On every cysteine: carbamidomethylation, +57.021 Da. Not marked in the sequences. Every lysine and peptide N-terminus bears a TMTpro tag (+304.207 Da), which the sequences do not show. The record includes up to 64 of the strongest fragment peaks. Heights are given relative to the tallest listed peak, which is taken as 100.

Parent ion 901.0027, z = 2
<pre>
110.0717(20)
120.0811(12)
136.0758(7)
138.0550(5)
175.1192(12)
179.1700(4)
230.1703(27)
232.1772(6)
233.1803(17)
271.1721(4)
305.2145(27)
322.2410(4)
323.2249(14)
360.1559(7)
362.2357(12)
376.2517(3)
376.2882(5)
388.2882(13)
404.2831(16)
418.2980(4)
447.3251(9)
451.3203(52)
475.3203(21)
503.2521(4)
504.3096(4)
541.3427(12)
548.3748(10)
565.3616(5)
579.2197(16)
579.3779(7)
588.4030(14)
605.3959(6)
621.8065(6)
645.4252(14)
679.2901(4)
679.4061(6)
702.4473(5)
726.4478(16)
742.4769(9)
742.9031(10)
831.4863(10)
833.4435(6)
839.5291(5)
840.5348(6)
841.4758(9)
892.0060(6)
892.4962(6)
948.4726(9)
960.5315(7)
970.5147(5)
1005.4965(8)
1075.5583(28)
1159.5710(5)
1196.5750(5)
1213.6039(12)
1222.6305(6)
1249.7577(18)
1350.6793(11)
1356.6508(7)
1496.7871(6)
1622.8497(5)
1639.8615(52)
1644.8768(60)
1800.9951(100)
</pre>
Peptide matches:
1) GLINEEDFQK, probability 99%
Molecular formula: C68[13C]14H131N15[15N]4O25; Intensity explained: 44%; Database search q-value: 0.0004; Taxon: Python bivittatus; Neutral mass: 1799.991 Da
Annotation:
120.08 immonium F
305.21 tag ion
362.24 b1
447.33 a2
451.32 y1
475.32 b2
579.38 y2
588.40 b3
702.45 b4
726.45 y3
831.49 b5
841.48 y4
892.50 precursor-NH3++
960.53 b6
970.51 y5
1075.56 b7
1196.58 y7-NH3
1213.60 y7
1222.63 b8
1350.68 b9
1801.00 precursor

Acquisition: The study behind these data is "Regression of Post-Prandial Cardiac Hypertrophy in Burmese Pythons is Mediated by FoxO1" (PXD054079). Taxonomy: Python bivittatus. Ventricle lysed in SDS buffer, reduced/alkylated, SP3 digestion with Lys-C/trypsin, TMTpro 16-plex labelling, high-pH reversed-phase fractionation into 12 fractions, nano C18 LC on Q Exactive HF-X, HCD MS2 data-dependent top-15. Experimental condition: material: heart ventricle tissue; mixed: pooled feeding timepoints (TMT multiplex). Digestion protease: trypsin. The mass spectrometer was Q Exactive HF-X. Where isotope peaks gave a fragment's charge, it was converted to its singly charged m/z.